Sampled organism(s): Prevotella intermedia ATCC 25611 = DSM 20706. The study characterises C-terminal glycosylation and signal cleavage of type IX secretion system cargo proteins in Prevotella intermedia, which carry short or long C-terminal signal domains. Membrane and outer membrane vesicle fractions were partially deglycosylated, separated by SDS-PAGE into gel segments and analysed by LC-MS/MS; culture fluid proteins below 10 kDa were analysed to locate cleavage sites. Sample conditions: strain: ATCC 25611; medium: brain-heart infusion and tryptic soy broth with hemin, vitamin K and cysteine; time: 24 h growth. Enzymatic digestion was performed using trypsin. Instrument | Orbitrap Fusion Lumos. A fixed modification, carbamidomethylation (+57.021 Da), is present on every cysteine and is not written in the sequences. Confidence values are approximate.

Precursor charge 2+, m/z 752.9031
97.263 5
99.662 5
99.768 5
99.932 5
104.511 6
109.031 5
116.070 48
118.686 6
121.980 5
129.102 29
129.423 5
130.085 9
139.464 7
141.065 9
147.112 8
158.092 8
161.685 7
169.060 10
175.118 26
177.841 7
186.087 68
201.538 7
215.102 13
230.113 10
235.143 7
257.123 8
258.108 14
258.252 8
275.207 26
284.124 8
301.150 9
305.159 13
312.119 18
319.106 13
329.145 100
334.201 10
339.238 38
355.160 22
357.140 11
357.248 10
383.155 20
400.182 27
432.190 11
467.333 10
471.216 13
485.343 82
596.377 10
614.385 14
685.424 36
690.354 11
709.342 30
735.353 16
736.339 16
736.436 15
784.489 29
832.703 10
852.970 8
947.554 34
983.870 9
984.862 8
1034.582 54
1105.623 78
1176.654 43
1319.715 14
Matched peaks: y1+ +K = 147.11 | y2+ +K = 275.21 | y4+ +PI = 485.34 | y5+ +E = 614.39 | y6+ +A = 685.42 | y7+ +V = 784.49 | y8+ +Y = 947.55 | y9+ +S = 1034.58 | y10+ +A = 1105.62 | y11+ +A = 1176.65 | y12+ +E(me) = 1319.72 | b2+ +AN = 186.09 | b3+ +E(me) = 329.15 | b4+ +A = 400.18 | b5+ +A = 471.22 | y1-H2O+ = 129.10 | y1-NH3+ = 130.09 | y4-H2O+ = 467.33 | y5-H2O+ = 596.38 | b2-NH3+ = 169.06 | b3-NH3+ = 312.12 | b4-NH3+ = 383.16 | a2+ = 158.09 | a3+ = 301.15 | int. E(me)A = 215.10 | int. AAS = 230.11 | int. NE(me) = 258.11 | int. PIK = 339.24
Best candidate: ANE(me)AASYVAEPIKK
Est. probability: 0.90
Elemental formula: C67H109N17O22 | Mass error: -1.1 ppm | Cleavages seen: 11 of 13 | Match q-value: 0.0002 | Source protein: Methionine--tRNA ligase (metG, A0A2M8TIC0) | Residues: 566-579 | Measured neutral mass: 1503.792 Da | Order not shown by the fragments: A1-N2, P11-I12